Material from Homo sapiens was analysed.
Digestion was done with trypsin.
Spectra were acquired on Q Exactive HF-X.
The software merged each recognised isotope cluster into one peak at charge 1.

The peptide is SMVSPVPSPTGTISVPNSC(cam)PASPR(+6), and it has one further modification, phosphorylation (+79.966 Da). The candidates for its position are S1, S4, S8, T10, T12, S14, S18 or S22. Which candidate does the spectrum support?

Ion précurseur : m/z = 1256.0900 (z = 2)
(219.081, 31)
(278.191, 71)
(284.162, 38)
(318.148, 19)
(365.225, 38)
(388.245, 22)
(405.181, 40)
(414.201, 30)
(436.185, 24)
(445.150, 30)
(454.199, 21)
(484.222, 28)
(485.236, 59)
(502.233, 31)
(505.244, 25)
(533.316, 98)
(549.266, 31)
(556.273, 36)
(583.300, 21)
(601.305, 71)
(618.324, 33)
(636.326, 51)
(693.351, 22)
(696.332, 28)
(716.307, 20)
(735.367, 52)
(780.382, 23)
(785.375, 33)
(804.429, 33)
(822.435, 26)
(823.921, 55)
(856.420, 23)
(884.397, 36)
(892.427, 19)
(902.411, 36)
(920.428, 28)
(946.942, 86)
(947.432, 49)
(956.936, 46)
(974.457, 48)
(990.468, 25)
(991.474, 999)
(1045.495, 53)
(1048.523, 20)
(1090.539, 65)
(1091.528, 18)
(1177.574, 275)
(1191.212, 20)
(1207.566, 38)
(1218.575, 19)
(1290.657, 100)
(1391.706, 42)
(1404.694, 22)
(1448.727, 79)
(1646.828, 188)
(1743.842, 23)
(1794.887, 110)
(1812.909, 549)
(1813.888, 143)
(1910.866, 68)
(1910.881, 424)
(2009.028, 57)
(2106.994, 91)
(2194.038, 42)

The evidence from y16²⁺ at 823.921 and y16 at 1646.828 fits S8 and not T10. The ions b6 at 601.305, y18 at 1910.881 and y20 at 2106.994 fit S8 and not S4. y16²⁺ at 823.921, y14 at 1448.727 and y16 at 1646.828 will fit S8 but will not fit T12. The modification is assigned to S8: SMVSPVPS(ph)PTGTISVPNSC(cam)PASPR(+6).

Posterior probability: 0.99
Assignments: 991.474: y9, 1812.909: y18-H3PO4, 1910.881: y18, 1177.574: y11, 1646.828: y16, 1290.657: y12, 533.316: y5, 2106.994: y20, 946.942: y18-H2O²⁺, 1448.727: y14, 601.305: b6, 278.191: y2, 1090.539: y10, 2009.028: y20-H3PO4, 823.921: y16²⁺, 1045.495: y20-NH3²⁺, 947.432: y18-NH3²⁺, 974.457: y9-NH3, 1391.706: y13, 2194.038: y21, 405.181: b4, 365.225: y3, 284.162: int. VSP, 502.233: b5, 219.081: b2, 484.222: b5-H2O, 780.382: y7, 693.351: y6, 1048.523: y21-H3PO4²⁺, 318.148: b3